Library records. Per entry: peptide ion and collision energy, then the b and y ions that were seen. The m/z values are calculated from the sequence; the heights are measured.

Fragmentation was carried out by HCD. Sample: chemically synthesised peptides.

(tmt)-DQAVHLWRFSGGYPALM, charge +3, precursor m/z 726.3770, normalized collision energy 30
150.058; 130 = y1
263.142; 210 = y2
345.197; 50 = b1
390.714; 70 = b5²⁺
431.232; 110 = y4
447.256; 20 = b6²⁺
544.293; 30 = b3
618.346; 30 = b8²⁺
643.361; 80 = b4
691.880; 10 = b9²⁺
735.396; 20 = b10²⁺
763.907; 20 = b11²⁺
780.420; 30 = b5
792.418; 270 = b12²⁺
873.949; 999 = b13²⁺
893.504; 10 = b6
922.476; 120 = b14²⁺
957.994; 719 = b15²⁺
1014.536; 60 = b16²⁺
1397.703; 10 = y12

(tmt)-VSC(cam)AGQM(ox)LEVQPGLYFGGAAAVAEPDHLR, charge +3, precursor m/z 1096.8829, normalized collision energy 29
175.119; 340 = y1
329.239; 180 = b1
416.271; 80 = b2
425.262; 759 = y3
576.301; 200 = b3
637.342; 919 = y5
647.338; 300 = b4
704.360; 240 = b5
766.384; 280 = y6
832.418; 699 = b6
837.421; 659 = y7
920.971; 360 = y18²⁺
936.490; 440 = y8
979.454; 539 = b7
1007.527; 500 = y9
1078.564; 500 = y10
1092.538; 440 = b8
1149.601; 120 = y11
1206.623; 340 = y12
1221.581; 519 = b9
1263.644; 839 = y13
1320.649; 719 = b10
1321.655; 659 = y25²⁺
1410.712; 640 = y14
1448.708; 999 = b11
1573.776; 300 = y15
1840.934; 500 = y18

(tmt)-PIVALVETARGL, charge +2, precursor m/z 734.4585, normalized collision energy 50
132.102; 60 = y1
189.123; 30 = y2
327.223; 150 = b1
345.224; 90 = y3
416.262; 110 = y4
440.307; 759 = b2
517.309; 190 = y5
539.375; 759 = b3
610.413; 999 = b4
646.352; 30 = y6
723.497; 430 = b5
745.420; 60 = y7
822.565; 80 = b6
858.504; 30 = y8
929.541; 50 = y9
951.608; 20 = b7
1028.610; 40 = y10

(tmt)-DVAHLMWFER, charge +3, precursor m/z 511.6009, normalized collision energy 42
175.119; 240 = y1
226.119; 20 = y3²⁺
304.162; 40 = y2
326.684; 320 = b4²⁺
345.197; 260 = b1
383.226; 50 = b5²⁺
444.266; 430 = b2
451.230; 100 = y3
515.303; 999 = b3
637.309; 160 = y4
652.362; 110 = b4
768.350; 180 = y5
881.434; 80 = y6

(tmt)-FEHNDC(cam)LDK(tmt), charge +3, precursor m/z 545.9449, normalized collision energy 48
322.174; 340 = b3²⁺
376.276; 559 = y1
377.239; 450 = b1
379.195; 180 = b4²⁺
436.709; 180 = b5²⁺
491.303; 320 = y2
506.281; 999 = b2
604.387; 90 = y3
643.340; 100 = b3
757.383; 10 = b4
764.417; 30 = y4
872.410; 20 = b5
879.444; 10 = y5

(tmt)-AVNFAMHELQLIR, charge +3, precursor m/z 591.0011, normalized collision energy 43
175.119; 300 = y1
288.203; 50 = y2
301.207; 240 = b1
400.276; 290 = b2
401.287; 100 = y3
454.769; 80 = y7²⁺
500.765; 70 = b7²⁺
514.319; 999 = b3
529.346; 120 = y4
565.287; 130 = b8²⁺
621.829; 30 = b9²⁺
642.430; 370 = y5
661.387; 629 = b4
685.858; 20 = b10²⁺
732.424; 539 = b5
771.472; 390 = y6
863.465; 210 = b6
908.531; 200 = y7
1039.572; 80 = y8
1110.609; 40 = y9
1257.677; 10 = y10

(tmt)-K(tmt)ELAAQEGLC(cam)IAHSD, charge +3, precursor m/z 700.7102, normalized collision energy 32
221.077; 30 = y2
294.218; 40 = b1²⁺
358.136; 490 = y3
358.739; 190 = b2²⁺
415.281; 150 = b3²⁺
429.173; 140 = y4
450.800; 200 = b4²⁺
486.318; 170 = b5²⁺
542.257; 30 = y5
550.347; 310 = b6²⁺
587.428; 50 = b1
614.869; 380 = b7²⁺
643.379; 999 = b8²⁺
699.922; 879 = b9²⁺
702.288; 50 = y6
716.471; 30 = b2
779.937; 959 = b10²⁺
829.555; 40 = b3
836.479; 260 = b11²⁺
871.997; 330 = b12²⁺
900.592; 50 = b4
971.629; 40 = b5
1001.436; 30 = y9
1099.688; 30 = b6
1228.730; 30 = b7
1285.752; 20 = b8
1398.836; 30 = b9

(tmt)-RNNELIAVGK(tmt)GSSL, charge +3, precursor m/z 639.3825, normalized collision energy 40
132.102; 30 = y1
193.639; 20 = b1²⁺
219.134; 70 = y2
250.661; 30 = b2²⁺
307.682; 90 = b3²⁺
372.204; 999 = b4²⁺
386.271; 30 = b1
428.746; 669 = b5²⁺
438.771; 20 = y7²⁺
485.288; 509 = b6²⁺
500.314; 20 = b2
520.806; 460 = b7²⁺
570.340; 40 = b8²⁺
598.851; 30 = b9²⁺
614.357; 20 = b3
720.445; 70 = y5
743.400; 220 = b4
777.467; 490 = y6
856.484; 250 = b5
876.535; 230 = y7
947.572; 290 = y8
969.568; 80 = b6
1040.605; 120 = b7
1060.656; 70 = y9
1139.673; 20 = b8
1196.695; 20 = b9

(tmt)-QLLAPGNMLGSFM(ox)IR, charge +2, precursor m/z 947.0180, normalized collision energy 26
175.119; 100 = y1
288.203; 10 = y2
358.229; 290 = b1
435.238; 20 = y3
471.313; 320 = b2
582.307; 10 = y4
584.397; 549 = b3
619.805; 10 = y11²⁺
655.434; 999 = b4
726.360; 40 = y6
839.444; 30 = y7
923.551; 30 = b7
970.485; 20 = y8
1054.592; 30 = b8
1141.549; 20 = y10
1167.676; 50 = b9
1238.602; 519 = y11
1309.639; 210 = y12
1422.723; 120 = y13
1535.807; 80 = y14